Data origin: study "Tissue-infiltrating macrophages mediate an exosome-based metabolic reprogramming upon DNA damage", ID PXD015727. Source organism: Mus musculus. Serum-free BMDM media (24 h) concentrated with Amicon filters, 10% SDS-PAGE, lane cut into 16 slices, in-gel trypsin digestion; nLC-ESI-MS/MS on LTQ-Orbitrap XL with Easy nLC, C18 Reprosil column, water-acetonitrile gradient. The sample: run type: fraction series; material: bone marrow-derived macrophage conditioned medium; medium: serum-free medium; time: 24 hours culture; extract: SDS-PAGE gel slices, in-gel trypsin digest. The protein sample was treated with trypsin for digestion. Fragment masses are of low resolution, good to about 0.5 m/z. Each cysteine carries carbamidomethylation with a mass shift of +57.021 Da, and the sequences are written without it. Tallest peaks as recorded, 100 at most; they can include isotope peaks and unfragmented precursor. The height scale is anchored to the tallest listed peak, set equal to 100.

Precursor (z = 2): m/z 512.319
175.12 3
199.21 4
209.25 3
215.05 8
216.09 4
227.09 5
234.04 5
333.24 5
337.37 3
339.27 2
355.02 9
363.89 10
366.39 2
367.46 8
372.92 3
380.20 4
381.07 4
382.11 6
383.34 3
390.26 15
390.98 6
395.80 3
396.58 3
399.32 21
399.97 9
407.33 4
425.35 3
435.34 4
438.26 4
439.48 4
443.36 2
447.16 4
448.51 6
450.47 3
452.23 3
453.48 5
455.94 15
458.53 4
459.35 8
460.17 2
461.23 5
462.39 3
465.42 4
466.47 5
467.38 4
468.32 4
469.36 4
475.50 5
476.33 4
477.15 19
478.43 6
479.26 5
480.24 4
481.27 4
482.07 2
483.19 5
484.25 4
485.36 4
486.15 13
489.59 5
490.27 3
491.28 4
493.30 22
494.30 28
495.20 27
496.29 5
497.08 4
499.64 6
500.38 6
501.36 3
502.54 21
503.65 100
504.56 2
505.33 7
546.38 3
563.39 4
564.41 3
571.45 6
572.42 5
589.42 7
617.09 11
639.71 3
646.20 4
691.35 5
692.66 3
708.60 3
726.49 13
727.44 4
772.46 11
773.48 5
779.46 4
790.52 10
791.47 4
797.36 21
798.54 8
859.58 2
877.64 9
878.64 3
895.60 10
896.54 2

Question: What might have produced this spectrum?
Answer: LLAHQKVSK
How sure: firm, 99%
Close rivals: n/a

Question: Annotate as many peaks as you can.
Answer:
- 199.21: a2
- 209.25: b2-H2O
- 333.24: y3
- 363.89: y6(2+)
- 390.26: y7-H2O(2+)
- 399.32: y7(2+)
- 435.34: b4
- 443.36: y4-H2O
- 455.94: y8(2+)
- 503.65: p-H2O(2+)
- 546.38: b5-NH3
- 563.39: b5
- 571.45: y5-H2O
- 589.42: y5
- 726.49: y6
- 727.44: y6 isotope
- 772.46: b7-H2O
- 779.46: y7-H2O
- 790.52: b7
- 791.47: b7 isotope
- 859.58: b8-H2O
- 877.64: b8
- 878.64: b8 isotope

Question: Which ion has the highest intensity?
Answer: The peak at m/z 503.65 is the ion p-H2O(2+), which here means the whole peptide after loss of water.

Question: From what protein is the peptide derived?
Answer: ATP-dependent 6-phosphofructokinase, liver type (Pfkl, P12382), residues 387 to 395.

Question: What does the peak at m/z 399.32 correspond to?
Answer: m/z 399.32 = y7(2+); the last 7 residues (AHQKVSK), charge 2+.

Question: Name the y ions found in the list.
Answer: y3, y5, y6, y7 and y8.